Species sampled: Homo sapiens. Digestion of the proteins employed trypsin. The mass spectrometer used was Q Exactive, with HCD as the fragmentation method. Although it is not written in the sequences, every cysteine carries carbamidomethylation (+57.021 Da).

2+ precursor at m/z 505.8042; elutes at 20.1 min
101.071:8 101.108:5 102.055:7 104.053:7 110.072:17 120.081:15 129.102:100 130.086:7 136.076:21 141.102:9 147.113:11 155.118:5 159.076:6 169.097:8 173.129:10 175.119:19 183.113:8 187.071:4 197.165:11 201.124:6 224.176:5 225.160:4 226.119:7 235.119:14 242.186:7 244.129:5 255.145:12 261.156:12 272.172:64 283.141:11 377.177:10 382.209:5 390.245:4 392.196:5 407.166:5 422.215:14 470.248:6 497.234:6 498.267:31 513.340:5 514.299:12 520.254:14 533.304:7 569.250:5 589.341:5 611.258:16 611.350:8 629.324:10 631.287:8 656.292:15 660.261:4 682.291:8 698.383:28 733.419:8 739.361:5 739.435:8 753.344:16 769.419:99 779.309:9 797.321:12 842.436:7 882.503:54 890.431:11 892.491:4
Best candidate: KLASLPEPR
Match probability: 99%
Could also be: none
Chemical formula: C45H79N13O13; Share of listed intensity explained: 40%; From protein: Dystrophin (DMD, P11532); Residues: 1899-1907; Protein's organism: Homo sapiens; Neutral mass: 1009.594 Da; Residues the ladder does not order: P6-E7
Fragment annotation: {"101.108": "a1", "102.055": "Imm-E", "175.119": "y1", "224.176": "b2-H2O", "225.160": "b2-NH3", "242.186": "b2", "255.145": "y2-NH3", "272.172": "y2", "498.267": "y4", "513.340": "b5", "611.350": "y5", "698.383": "y6", "739.435": "b7", "769.419": "y7", "882.503": "y8"}